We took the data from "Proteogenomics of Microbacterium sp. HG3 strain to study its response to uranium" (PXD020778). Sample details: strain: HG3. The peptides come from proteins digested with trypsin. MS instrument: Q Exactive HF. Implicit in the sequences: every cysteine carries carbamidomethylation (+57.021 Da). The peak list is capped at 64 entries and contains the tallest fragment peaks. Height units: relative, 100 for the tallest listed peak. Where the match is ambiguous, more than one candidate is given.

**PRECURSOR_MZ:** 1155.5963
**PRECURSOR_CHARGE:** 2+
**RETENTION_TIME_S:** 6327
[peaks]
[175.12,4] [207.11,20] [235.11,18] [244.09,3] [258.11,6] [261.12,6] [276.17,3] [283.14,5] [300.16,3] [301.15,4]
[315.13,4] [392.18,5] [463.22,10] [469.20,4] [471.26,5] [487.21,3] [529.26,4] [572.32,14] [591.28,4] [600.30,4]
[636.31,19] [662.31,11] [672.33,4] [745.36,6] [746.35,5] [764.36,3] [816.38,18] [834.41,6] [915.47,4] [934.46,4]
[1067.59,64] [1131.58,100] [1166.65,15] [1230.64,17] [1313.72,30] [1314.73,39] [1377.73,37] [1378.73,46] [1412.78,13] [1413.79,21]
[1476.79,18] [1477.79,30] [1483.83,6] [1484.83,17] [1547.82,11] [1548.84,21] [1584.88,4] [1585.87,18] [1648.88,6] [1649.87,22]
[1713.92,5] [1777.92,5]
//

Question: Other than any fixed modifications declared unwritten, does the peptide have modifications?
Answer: Yes, the peptide is modified: oxidation on M18.

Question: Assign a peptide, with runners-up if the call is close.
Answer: AYLDAGATAVFVPGILDM[+15.9949]NVTR 99%

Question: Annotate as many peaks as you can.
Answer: 175.12 [y1], 276.17 [y2], 636.31 [y5], 1131.58 [y10], 1230.64 [y11], 1377.73 [y12], 1476.79 [y13], 1547.82 [y14], 1648.88 [y15], 235.11 [b2], 463.22 [b4], 591.28 [b6], 662.31 [b7], 834.41 [b9], 471.26 [y4-H2O], 572.32 [y5-CH4SO], 1067.59 [y10-CH4SO], 1313.72 [y12-CH4SO], 1483.83 [y14-CH4SO], 1584.88 [y15-CH4SO], 745.36 [b8-H2O], 816.38 [b9-H2O], 915.47 [b10-H2O], 207.11 [a2], 244.09 [int. DAG], 300.16 [int. LDA], 301.15 [int. AGAT], 315.13 [int. DAGA], 392.18 [int. YLD], 1314.73 [y12-CH4SO 13C], 1378.73 [y12 13C], 1477.79 [y13 13C], 1548.84 [y14 13C]

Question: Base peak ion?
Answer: For m/z 1131.58, the assignment is y10: the last 10 residues (PGILDMNVTR), charge 1+.

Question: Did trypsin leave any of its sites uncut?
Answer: It has none.

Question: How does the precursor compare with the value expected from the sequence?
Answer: Using the theoretical m/z of 1155.5936, one obtains an error of +2.4 ppm.

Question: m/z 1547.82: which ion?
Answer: The peak at m/z 1547.82 is the ion y14, which here means the last 14 residues (AVFVPGILDMNVTR), charge 1+.